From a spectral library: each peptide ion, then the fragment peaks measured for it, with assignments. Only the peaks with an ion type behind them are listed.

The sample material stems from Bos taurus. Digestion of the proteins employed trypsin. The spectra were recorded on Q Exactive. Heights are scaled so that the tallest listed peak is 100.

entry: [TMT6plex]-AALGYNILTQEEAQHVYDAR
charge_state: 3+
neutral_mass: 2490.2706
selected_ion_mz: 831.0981
MZ	I(rel)	label
1446.662	19	y12
1217.552	14	y10
1045.626	15	b8
959.471	16	y8
932.542	33	b7
819.456	93	b6
760.371	16	y6
705.414	30	b5
542.350	38	b4
524.246	14	y4
485.328	19	b3
372.245	14	b2
246.156	100	y2
230.170	74	whole tag
175.119	18	y1
136.076	52	imm Y
110.071	41	imm H
101.071	14	imm Q
Assignment confidence: firm